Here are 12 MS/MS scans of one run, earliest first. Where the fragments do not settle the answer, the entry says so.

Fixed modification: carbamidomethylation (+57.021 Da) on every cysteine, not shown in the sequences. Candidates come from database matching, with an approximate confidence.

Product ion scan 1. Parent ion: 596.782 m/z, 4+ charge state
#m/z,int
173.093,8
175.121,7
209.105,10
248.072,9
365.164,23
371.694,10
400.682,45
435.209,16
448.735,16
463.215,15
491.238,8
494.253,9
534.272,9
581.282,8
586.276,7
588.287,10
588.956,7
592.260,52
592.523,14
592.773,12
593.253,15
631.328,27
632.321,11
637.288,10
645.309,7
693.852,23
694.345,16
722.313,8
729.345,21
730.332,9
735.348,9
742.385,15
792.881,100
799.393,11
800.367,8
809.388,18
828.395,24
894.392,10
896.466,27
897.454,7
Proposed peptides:
#1 YNNRPWRPAEGQDAHECQR, probability 90%
Cleavages seen: 7 of 18; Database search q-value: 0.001; Protein's organism: Homo sapiens
Assigned peaks:
| m/z | ion |
|---|---|
| 175.121 | y1 |
| 209.105 | internal-AH |
| 365.164 | y5²⁺ |
| 400.682 | y6²⁺ |
| 463.215 | y3 |
| 494.253 | b7²⁺ |
| 534.272 | b8-NH3²⁺ |
| 592.260 | y4 |
| 592.523 | parent-NH3⁴⁺ |
| 592.773 | parent-NH3⁴⁺ iso1 |
| 645.309 | b5 |
| 792.881 | b13²⁺ |
| 800.367 | y6 |
| 828.395 | b14²⁺ |

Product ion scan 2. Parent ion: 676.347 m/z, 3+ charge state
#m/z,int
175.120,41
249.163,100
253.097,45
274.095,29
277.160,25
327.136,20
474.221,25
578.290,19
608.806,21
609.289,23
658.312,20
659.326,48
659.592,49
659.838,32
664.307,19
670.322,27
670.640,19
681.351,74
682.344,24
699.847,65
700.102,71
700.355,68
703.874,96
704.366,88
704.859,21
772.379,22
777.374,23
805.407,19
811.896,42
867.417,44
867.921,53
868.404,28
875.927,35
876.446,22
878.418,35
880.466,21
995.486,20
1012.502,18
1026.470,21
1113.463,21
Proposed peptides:
#1 YIQSEPVSQDAKPTGHNR, probability 90%
Cleavages seen: 7 of 17; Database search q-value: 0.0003; Protein's organism: Homo sapiens
Assigned peaks:
| m/z | ion |
|---|---|
| 175.120 | y1 |
| 249.163 | a2 |
| 277.160 | b2 |
| 664.307 | y6-NH3 |
| 670.322 | parent-H2O³⁺ |
| 681.351 | y6 |
| 703.874 | y13²⁺ |
| 811.896 | y15²⁺ |
| 867.417 | y16-NH3²⁺ |
| 867.921 | y16-NH3²⁺ iso1 |
| 875.927 | y16²⁺ |
| 880.466 | y8 |
| 995.486 | y9 |

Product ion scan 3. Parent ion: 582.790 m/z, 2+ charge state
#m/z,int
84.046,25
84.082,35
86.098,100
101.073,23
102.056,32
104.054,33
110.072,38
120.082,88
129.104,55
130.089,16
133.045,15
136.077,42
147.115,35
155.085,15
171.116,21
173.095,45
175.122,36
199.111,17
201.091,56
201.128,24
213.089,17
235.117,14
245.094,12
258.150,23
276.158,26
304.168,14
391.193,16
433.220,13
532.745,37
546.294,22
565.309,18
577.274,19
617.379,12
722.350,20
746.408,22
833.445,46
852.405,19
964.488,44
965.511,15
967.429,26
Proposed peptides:
#1 AEMSSILEER, probability 99%
Cleavages seen: 6 of 9; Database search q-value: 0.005; Protein's organism: Homo sapiens
Assigned peaks:
| m/z | ion |
|---|---|
| 84.046 | imm E-H2O |
| 86.098 | imm L/I |
| 102.056 | imm E |
| 104.054 | imm M |
| 173.095 | a2 |
| 175.122 | y1 |
| 201.091 | b2 |
| 304.168 | y2 |
| 546.294 | y4 |
| 746.408 | y6 |
| 833.445 | y7 |
| 964.488 | y8 |

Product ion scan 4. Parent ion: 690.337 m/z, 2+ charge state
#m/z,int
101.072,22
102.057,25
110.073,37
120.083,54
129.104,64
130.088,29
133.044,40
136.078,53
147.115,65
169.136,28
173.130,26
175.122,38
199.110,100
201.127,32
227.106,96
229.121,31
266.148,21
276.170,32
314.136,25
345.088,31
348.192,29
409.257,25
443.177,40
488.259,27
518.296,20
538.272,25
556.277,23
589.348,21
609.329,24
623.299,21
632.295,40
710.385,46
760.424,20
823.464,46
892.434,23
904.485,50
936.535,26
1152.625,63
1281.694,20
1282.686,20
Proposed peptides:
#1 DSCLSDLAAVSNK, probability 75%
Assigned peaks:
| m/z | ion |
|---|---|
| 129.104 | y1-H2O |
| 130.088 | y1-NH3 |
| 133.044 | imm C(cam) |
| 147.115 | y1 |
| 345.088 | b3-H2O |
| 348.192 | y3 |
| 518.296 | y5 |
| 904.485 | y9 |

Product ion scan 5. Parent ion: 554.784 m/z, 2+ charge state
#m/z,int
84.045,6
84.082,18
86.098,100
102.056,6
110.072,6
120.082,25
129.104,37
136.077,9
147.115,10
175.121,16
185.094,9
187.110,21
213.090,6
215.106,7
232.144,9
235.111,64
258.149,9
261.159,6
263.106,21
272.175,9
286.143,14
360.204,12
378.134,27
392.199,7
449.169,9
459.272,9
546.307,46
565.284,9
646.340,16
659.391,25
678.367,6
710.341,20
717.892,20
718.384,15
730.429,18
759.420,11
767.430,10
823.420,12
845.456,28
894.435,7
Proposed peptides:
#1 DGILGM(ox)AYPR, probability 60%
Assigned peaks:
| m/z | ion |
|---|---|
| 86.098 | imm L/I |
| 136.077 | imm Y |
| 175.121 | y1 |
| 258.149 | a3 |
| 272.175 | y2 |
| 286.143 | b3 |
| 646.340 | y6-CH4SO |
| 710.341 | y6 |
| 759.420 | y7-CH4SO |
| 823.420 | y7 |

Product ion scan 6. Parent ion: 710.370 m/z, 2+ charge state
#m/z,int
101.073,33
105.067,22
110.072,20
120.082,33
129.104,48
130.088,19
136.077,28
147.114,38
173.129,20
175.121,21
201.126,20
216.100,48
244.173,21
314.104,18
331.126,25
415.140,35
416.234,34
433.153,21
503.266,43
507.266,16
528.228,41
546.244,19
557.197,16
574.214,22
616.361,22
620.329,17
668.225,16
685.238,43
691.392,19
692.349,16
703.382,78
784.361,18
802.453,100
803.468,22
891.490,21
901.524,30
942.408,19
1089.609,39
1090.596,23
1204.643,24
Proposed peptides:
#1 SQDPTTVALCISK, probability 99%
Cleavages seen: 5 of 12; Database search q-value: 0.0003; Protein's organism: Homo sapiens
Assigned peaks:
| m/z | ion |
|---|---|
| 101.073 | imm Q |
| 129.104 | y1-H2O |
| 130.088 | y1-NH3 |
| 147.114 | y1 |
| 216.100 | b2 |
| 314.104 | b3-NH3 |
| 331.126 | b3 |
| 507.266 | y4 |
| 691.392 | y6 |
| 1089.609 | y10 |
| 1204.643 | y11 |

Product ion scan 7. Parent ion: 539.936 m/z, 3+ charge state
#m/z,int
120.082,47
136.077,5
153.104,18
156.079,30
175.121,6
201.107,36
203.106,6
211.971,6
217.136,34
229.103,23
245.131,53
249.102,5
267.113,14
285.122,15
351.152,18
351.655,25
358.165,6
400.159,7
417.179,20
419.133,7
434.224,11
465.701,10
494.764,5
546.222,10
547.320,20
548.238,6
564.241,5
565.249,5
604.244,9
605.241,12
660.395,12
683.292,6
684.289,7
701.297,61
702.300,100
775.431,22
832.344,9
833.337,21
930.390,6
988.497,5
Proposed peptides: no reliable match

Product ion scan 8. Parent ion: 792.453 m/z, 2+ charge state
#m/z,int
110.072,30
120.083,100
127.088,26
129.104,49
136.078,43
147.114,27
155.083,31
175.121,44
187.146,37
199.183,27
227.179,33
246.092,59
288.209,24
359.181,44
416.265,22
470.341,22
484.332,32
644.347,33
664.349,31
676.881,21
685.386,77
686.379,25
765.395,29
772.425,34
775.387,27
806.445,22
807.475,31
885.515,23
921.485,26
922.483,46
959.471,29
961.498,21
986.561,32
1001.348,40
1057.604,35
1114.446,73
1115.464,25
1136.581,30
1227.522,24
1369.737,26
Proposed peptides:
#1 TLPGSAATLQLDGLAR, probability 90%
Cleavages seen: 7 of 15; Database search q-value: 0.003; Protein's organism: Homo sapiens
Assigned peaks:
| m/z | ion |
|---|---|
| 175.121 | y1 |
| 187.146 | a2 |
| 416.265 | y4 |
| 685.386 | y14²⁺ |
| 772.425 | y7 |
| 885.515 | y8 |
| 922.483 | b10-H2O |
| 986.561 | y9 |
| 1057.604 | y10 |
| 1369.737 | y14 |

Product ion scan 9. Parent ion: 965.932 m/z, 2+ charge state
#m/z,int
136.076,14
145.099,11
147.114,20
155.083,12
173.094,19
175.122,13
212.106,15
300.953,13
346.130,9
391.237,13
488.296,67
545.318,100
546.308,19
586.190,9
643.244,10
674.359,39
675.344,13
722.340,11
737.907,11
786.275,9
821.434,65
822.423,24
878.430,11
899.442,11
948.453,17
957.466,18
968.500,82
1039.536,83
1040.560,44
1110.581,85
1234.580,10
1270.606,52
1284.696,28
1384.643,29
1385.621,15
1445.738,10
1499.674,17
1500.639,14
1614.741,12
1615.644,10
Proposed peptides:
#1 ATGSDDNCAAFFEGPPFK, probability 99%
Cleavages seen: 13 of 17; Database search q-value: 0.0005; Protein's organism: Homo sapiens
Assigned peaks:
| m/z | ion |
|---|---|
| 145.099 | a2 |
| 147.114 | y1 |
| 155.083 | b2-H2O |
| 173.094 | b2 |
| 212.106 | b3-H2O |
| 391.237 | y3 |
| 488.296 | y4 |
| 545.318 | y5 |
| 643.244 | b7-H2O |
| 674.359 | y6 |
| 821.434 | y7 |
| 968.500 | y8 |
| 1039.536 | y9 |
| 1110.581 | y10 |
| 1270.606 | y11 |
| 1384.643 | y12 |
| 1499.674 | y13 |

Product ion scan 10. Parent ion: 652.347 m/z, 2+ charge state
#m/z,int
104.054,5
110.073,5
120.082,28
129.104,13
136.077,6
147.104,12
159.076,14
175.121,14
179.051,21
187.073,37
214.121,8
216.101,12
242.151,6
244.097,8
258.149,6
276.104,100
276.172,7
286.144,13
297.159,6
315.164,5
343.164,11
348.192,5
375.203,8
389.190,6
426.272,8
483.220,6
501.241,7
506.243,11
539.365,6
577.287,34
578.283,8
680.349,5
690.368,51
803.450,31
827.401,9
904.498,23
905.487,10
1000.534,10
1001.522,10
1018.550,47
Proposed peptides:
#1 DAVNTLLAMAER, probability 99%
Cleavages seen: 9 of 11; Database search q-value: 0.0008; Protein's organism: Homo sapiens
Assigned peaks:
| m/z | ion |
|---|---|
| 104.054 | imm M |
| 159.076 | a2 |
| 175.121 | y1 |
| 187.073 | b2 |
| 214.121 | internal-VN |
| 216.101 | internal-NT |
| 258.149 | a3 |
| 286.144 | b3 |
| 375.203 | y3 |
| 483.220 | b5-H2O |
| 501.241 | b5 |
| 506.243 | y4 |
| 577.287 | y5 |
| 690.368 | y6 |
| 803.450 | y7 |
| 904.498 | y8 |
| 1000.534 | y9-H2O |
| 1001.522 | y9-NH3 |
| 1018.550 | y9 |

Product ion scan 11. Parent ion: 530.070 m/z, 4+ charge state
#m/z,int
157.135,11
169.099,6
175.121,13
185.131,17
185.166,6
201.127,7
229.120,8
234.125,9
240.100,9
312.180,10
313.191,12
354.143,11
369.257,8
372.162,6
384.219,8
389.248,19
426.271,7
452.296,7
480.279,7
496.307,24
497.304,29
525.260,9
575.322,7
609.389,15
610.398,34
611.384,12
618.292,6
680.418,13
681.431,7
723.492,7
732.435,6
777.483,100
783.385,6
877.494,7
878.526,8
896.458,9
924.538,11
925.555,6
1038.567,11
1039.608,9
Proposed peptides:
#1 IALAQLLVEQNFPAIAIHR, probability 99%
Cleavages seen: 12 of 18; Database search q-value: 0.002; Protein's organism: Homo sapiens
Assigned peaks:
| m/z | ion |
|---|---|
| 157.135 | a2 |
| 169.099 | internal-PA |
| 175.121 | y1 |
| 185.131 | b2 |
| 201.127 | internal-VE-CO |
| 229.120 | internal-VE |
| 312.180 | y2 |
| 313.191 | internal-LAQ |
| 369.257 | b4 |
| 389.248 | y7²⁺ |
| 480.279 | b5-NH3 |
| 496.307 | y4 |
| 497.304 | b5 |
| 575.322 | y10-NH3²⁺ |
| 609.389 | y5 |
| 610.398 | b6 |
| 680.418 | y6 |
| 723.492 | b7 |
| 777.483 | y7 |
| 924.538 | y8 |

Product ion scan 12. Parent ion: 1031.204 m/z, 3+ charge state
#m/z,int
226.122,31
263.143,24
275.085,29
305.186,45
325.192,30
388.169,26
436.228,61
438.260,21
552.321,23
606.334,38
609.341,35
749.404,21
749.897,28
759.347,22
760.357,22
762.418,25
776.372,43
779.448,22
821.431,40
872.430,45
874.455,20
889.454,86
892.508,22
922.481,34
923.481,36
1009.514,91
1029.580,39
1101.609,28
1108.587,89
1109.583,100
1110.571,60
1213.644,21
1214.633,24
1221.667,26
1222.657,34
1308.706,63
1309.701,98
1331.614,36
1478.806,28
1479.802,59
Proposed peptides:
#1 NCLMQLIQTHVLSYSLCPDLMEIALK via the M+1 peak, probability 60%
Assigned peaks:
| m/z | ion |
|---|---|
| 275.085 | b2 |
| 388.169 | b3 |
| 760.357 | b6 |
| 1029.580 | y9 |
| 1109.583 | y19²⁺ |
| 1222.657 | y21²⁺ |

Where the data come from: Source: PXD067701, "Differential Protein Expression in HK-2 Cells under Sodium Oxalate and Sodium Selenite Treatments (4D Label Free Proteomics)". This one is from Homo sapiens. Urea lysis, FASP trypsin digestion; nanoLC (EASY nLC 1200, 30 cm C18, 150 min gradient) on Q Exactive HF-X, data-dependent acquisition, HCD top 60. Conditions of this sample: strain: HK-2; material: cells; treatment: sodium oxalate. The proteins were cleaved with trypsin. How were the ions fragmented? By HCD.